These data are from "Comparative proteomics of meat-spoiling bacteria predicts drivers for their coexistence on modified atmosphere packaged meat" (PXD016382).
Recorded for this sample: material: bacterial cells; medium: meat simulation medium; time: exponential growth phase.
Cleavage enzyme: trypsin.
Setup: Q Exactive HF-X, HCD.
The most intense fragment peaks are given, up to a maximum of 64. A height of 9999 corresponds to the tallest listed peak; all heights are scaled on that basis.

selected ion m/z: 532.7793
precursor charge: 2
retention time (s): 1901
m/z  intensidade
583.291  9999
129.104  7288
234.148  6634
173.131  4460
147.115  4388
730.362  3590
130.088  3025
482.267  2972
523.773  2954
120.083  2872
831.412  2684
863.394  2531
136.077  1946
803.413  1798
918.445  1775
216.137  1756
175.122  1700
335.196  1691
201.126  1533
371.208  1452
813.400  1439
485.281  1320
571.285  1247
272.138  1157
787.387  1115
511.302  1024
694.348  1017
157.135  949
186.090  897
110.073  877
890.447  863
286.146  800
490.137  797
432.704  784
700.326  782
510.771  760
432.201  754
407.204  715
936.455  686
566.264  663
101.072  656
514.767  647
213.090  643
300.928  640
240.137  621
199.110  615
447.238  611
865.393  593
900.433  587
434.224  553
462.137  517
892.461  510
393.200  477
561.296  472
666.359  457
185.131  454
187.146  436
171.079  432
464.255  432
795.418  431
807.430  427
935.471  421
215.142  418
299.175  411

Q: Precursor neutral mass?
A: Using (m/z − 1.00728) × 2, the mass is 1063.544 Da.

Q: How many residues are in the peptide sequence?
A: The peptide has 9 residues.

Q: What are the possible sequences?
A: {"RDVPDFTSK": 0.99}

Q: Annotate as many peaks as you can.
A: 583.291 b(5), 129.104 y(1)-H2O, 234.148 y(2), 147.115 y(1), 730.362 b(6), 130.088 y(1)-NH3, 482.267 y(4), 523.773 prec-H2O++, 120.083 imm(F), 831.412 b(7), 803.413 a(7), 918.445 b(8), 216.137 y(2)-H2O, 335.196 y(3), 371.208 b(3), 813.400 b(7)-H2O, 272.138 b(2), 694.348 y(6), 890.447 a(8), 407.204 b(7)-H2O++, 566.264 b(5)-NH3, 213.090 int. PD, 900.433 b(8)-H2O, 464.255 y(4)-H2O

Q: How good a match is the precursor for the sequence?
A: theoretical_mz=532.7722; error=+13.3 ppm.

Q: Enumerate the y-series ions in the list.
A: y1, y2, y3, y4 and y6.

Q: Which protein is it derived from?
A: Glutamyl-tRNA(Gln) amidotransferase subunit A (gatA, A0AB35G2T6, Leuconostoc gelidum), residues 242 to 250 (not unique: other genes encoding it, 1).

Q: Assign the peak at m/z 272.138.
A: Ion: b(2). m/z: 272.138. Corresponds to the first 2 residues (RD), charge 1+.